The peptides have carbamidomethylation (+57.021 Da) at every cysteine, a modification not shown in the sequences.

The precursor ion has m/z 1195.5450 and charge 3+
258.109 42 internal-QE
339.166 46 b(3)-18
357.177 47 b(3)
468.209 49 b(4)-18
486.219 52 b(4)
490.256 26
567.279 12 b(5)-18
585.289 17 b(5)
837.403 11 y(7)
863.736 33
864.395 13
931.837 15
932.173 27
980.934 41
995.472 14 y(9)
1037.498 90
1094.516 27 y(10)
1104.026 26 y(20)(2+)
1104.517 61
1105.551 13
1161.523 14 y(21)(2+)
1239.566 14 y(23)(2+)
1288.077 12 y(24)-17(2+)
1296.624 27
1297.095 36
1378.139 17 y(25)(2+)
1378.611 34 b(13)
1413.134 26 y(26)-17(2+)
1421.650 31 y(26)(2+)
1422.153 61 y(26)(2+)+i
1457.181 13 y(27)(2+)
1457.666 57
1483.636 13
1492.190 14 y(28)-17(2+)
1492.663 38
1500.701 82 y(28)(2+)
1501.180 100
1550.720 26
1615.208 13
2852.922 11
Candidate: EVQEVSASYNGVDGCLSSTLEHQVASHHQSSNK, highly likely
Mods: only the fixed ones
Formula: C147H230N46O57S
Calculated monoisotopic mass: 3583.6234 Da
Backbone bonds with an ion: 12 of 32
Residues the ladder does not order: E1-Q3, Y9-N10, G11-V12, G14-Q23, A25-S26, H27-K33

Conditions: organism=Homo sapiens. Sample details: strain: U2OS; treatment: untreated; time: 0 h; extract: His10-SUMO-2 conjugate purification (denaturing). Protease: trypsin. Fragment ions were generated by HCD.